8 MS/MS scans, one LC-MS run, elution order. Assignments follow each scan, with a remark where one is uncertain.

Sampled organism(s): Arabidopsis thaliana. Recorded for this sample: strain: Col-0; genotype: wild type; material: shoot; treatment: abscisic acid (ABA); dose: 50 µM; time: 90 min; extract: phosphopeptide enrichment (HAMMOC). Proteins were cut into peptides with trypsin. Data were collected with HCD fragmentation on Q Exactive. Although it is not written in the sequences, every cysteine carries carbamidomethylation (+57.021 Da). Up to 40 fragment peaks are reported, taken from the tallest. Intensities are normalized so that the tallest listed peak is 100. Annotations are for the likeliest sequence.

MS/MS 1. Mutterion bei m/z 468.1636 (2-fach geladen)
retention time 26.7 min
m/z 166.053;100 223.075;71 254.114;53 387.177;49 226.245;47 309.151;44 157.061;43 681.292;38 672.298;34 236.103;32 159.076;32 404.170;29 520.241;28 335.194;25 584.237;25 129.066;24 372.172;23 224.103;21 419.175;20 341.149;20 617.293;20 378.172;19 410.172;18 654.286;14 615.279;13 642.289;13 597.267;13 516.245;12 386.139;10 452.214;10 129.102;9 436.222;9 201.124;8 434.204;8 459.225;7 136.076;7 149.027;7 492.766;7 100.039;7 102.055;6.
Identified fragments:
- y_1+ +M(+15.99), 166.053
- y_2+ +G, 223.075
- y_3+ +Y, 386.139
- y_5+ +PT, 584.237
- y_6+ +P, 681.292
- y_1-CH4SO+, 102.055
- y_2-CH4SO+, 159.076
- y_5-CH4SO+, 520.241
- y_6-CH4SO+, 617.293
- b_2-H3PO4+, 157.061
- b_3-H3PO4+, 254.114
- b_5-H3PO4+, 452.214
- b_6-H3PO4+, 615.279
- b_7-H3PO4+, 672.298
- precursor-H3PO4++, 419.175
- int(PPTY), 459.225
- int(PPTYG), 516.245
- imm Y, 136.076
Peptide call: SS(+79.97)PPTYGM(+15.99) (prob. 0.65); alternatively S(+79.97)SPPTYGM(+15.99) (prob. 0.30)

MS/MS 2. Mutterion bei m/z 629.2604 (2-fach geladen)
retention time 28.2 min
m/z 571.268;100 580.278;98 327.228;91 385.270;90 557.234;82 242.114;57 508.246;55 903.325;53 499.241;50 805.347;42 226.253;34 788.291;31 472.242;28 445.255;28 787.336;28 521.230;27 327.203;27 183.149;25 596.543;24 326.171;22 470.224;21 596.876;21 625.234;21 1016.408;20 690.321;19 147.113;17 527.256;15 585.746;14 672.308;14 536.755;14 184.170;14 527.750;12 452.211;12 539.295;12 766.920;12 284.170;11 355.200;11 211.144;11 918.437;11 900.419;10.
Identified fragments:
- y_1+ +K, 147.113
- y_2+ +H, 284.170
- y_5+ +SSS(+79.97), 625.234
- y_6+ +Y, 788.291
- y_7+ +D, 903.325
- y_8+ +L, 1016.408
- y_9++ +P, 557.234
- y_10++ +G, 585.746
- b_3+ +SGP, 242.114
- b_4+ +L, 355.200
- b_5+ +D, 470.224
- y_5-H3PO4+, 527.256
- y_6-H3PO4+, 690.321
- y_7-H3PO4+, 805.347
- y_8-H3PO4+, 918.437
- y_9-H3PO4++, 508.246
- y_10-H3PO4++, 536.755
- b_5-H2O+, 452.211
- a_4+, 327.203
- precursor-H3PO4++, 580.278
- int(PL-CO), 183.149
- int(PL), 211.144
- int(PLD), 326.171
Peptide call: SGPLDYSSS(+79.97)HK (prob. 0.65); alternatively SGPLDYSS(+79.97)SHK (prob. 0.25); alternatively SGPLDYS(+79.97)SSHK (prob. 0.10)

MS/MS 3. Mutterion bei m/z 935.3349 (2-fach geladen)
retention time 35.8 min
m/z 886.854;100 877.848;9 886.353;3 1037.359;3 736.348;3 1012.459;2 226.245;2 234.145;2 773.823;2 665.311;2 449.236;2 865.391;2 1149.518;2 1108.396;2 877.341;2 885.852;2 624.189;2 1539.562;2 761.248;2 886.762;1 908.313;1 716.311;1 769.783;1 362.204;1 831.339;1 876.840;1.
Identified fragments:
- y_14++, 769.783
- precursor-H3PO4++, 886.353
Peptide call: SEDPM(+15.99)ETS(+79.97)S(+79.97)AEAGGGIR (prob. 0.20); alternatively S(+79.97)EDPM(+15.99)ETSS(+79.97)AEAGGGIR (prob. 0.10); alternatively SEDPM(+15.99)ET(+79.97)SS(+79.97)AEAGGGIR (prob. 0.10); alternatively S(+79.97)EDPM(+15.99)ETS(+79.97)SAEAGGGIR (prob. 0.10)

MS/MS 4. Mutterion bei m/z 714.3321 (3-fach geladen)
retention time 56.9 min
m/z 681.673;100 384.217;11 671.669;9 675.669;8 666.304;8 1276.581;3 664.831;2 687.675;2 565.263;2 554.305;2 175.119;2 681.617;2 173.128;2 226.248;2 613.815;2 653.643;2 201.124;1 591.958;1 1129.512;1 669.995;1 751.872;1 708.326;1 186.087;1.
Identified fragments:
- y_1+ +R, 175.119
- y_5+, 554.305
- y_7++ +GR, 384.217
- y_12++, 613.815
- y_14++ +FE, 751.872
- y_16+++ +RD, 591.958
- b_2+ +LS, 201.124
- b_12-H3PO4+, 1276.581
- a_2+, 173.128
- precursor-H3PO4+++, 681.673
- precursor-H2O+++, 708.326
Peptide call: LSS(+79.97)RDFESLGSDGRPGPQR (prob. 0.80); alternatively LS(+79.97)SRDFESLGSDGRPGPQR (prob. 0.05)
Protein: RNA-binding protein Y14 (Y14, F4I9J7)

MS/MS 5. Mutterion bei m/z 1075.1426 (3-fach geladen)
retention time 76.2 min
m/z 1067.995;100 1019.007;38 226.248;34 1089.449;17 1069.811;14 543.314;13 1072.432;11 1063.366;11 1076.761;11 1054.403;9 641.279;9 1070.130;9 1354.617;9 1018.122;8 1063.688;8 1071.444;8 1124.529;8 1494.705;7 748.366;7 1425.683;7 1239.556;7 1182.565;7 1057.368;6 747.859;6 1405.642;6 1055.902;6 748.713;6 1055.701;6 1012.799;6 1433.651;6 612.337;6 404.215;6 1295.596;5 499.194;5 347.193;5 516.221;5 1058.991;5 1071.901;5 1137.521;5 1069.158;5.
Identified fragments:
- y_3+ +AEK, 347.193
- y_5+ +PV, 543.314
- y_13+, 1494.705
- y_13++, 747.859
- y_19++, 1067.995
- y_20++ +I, 1124.529
- y_22++ +DD, 1239.556
- y_24++ +TE, 1354.617
- y_26++ +GT, 1433.651
- y_27+++ +W, 1018.122
- b_5+, 516.221
- b_10+, 1089.449
- y_6-H3PO4+, 612.337
- y_19-H3PO4++, 1019.007
- y_19-H2O++, 1058.991
- b_5-NH3+, 499.194
- b_10-H2O+, 1071.444
- b_10-NH3+, 1072.432
- int(PPTSEE), 641.279
- y_13++ iso1, 748.366
Peptide call: GNWGTTEDDIPPTSEEPTTEVEKS(+79.97)PVAEK (prob. 0.85)
Formula: C134H208N33O57P; Share of listed intensity explained: 62%; Backbone bonds with an ion: 9 of 28; Stretches of unproven order: G1-N2, G4-T5, T6-E7, P11-E16, P17-S24, P25-V26, A27-K29

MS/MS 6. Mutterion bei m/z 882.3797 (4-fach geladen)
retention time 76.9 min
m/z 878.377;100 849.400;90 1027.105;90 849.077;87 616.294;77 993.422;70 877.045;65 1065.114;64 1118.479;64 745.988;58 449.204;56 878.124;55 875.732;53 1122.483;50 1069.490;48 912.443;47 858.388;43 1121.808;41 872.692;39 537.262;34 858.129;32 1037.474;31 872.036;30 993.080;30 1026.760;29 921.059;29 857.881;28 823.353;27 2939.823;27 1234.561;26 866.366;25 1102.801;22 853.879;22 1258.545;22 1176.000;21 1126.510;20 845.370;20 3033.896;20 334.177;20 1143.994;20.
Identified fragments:
- y_5+, 616.294
- y_8+ +PAQ, 912.443
- y_18++, 1118.479
- y_18+++, 745.988
- y_21+++ +TYN, 872.036
- y_22+++ +F, 921.059
- y_24+++ +SE, 993.080
- y_25+++ +T, 1026.760
- y_26+++ +D, 1065.114
- y_27+++ +L, 1102.801
- y_28+++ +G, 1121.808
- b_3+ +YGL, 334.177
- b_4+ +D, 449.204
- b_20+++, 823.353
- y_18-H3PO4++, 1069.490
- y_19-H3PO4++, 1126.510
- y_21-H3PO4++, 1258.545
- precursor-H3PO4++++, 857.881
- precursor-NH3++++, 878.124
- precursor-H3PO4++++ iso1, 858.129
- precursor-NH3++++ iso1, 878.377
- y_24+++ iso1, 993.422
Peptide call: YGLDTSEFTYNPSES(+79.97)HRFQQM(+15.99)PAQPNEEK (prob. 0.55); alternatively YGLDTSEFTYNPS(+79.97)ESHRFQQM(+15.99)PAQPNEEK (prob. 0.35)

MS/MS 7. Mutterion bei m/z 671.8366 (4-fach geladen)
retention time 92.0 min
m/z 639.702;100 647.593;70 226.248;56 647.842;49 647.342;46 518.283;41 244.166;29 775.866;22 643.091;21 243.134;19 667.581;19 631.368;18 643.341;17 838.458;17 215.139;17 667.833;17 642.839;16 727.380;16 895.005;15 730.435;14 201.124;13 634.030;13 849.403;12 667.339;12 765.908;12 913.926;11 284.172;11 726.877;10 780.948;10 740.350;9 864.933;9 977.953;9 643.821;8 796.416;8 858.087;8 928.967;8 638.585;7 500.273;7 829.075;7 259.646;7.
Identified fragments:
- y_2+ +HK, 284.172
- y_4+ +PH, 518.283
- y_4++, 259.646
- y_5+ +L, 631.368
- y_6+ +V, 730.435
- y_13++, 765.908
- b_2+ +LS, 201.124
- b_13++, 740.350
- b_14++ +A, 775.866
- b_15++ +F, 849.403
- b_16++ +E, 913.926
- b_17++ +Q, 977.953
- y_4-H2O+, 500.273
- b_14-H3PO4++, 726.877
- b_16-H3PO4++, 864.933
- b_17-H3PO4++, 928.967
- precursor-H3PO4++++, 647.342
- precursor-H2O++++, 667.339
- precursor-NH3++++, 667.581
- precursor-H3PO4++++ iso1, 647.593
- precursor-H3PO4++++ iso2, 647.842
- precursor-NH3++++ iso1, 667.833
- b_14-H3PO4++ iso1, 727.380
Peptide call: LSSKLSGYHT(+79.97)PVEAFEQVLPHHK (prob. 0.40); alternatively LSSKLS(+79.97)GYHTPVEAFEQVLPHHK (prob. 0.30); alternatively LSS(+79.97)KLSGYHTPVEAFEQVLPHHK (prob. 0.25)

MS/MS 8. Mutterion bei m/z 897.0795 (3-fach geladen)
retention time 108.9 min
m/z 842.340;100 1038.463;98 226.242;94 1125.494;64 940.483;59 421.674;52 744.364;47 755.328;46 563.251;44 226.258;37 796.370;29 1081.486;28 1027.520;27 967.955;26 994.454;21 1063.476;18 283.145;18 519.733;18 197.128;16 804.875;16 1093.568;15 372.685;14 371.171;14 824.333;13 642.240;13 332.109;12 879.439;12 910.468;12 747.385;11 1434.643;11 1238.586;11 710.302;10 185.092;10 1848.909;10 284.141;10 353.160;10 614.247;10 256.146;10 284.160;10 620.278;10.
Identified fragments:
- y_7+, 842.340
- y_7++, 421.674
- y_9+ +PV, 1038.463
- y_9++, 519.733
- y_10+ +S, 1125.494
- y_10++, 563.251
- y_11+ +I, 1238.586
- y_14++ +PWS, 804.875
- y_18++, 967.955
- b_5+, 642.240
- b_6+ +L, 755.328
- b_9+ +PAA, 994.454
- b_10+ +S, 1081.486
- y_7-H3PO4+, 744.364
- y_7-H2O+, 824.333
- y_7-H3PO4++, 372.685
- y_9-H3PO4+, 940.483
- y_10-H3PO4+, 1027.520
- y_14-NH3++, 796.370
- b_10-H2O+, 1063.476
- a_2+, 283.145
- a_5+, 614.247
- int(SP), 185.092
- int(PV), 197.128
- int(PW-CO), 256.146
- int(PW), 284.141
- int(SPV), 284.160
- int(SDE), 332.109
- int(SPW-H2O), 353.160
- int(SPW), 371.171
Peptide call: YFSDELPAASPWSISPVPTSSS(+79.97)QR (prob. 0.35); alternatively YFSDELPAASPWSISPVPTSS(+79.97)SQR (prob. 0.30); alternatively YFSDELPAASPWSISPVPTS(+79.97)SSQR (prob. 0.20)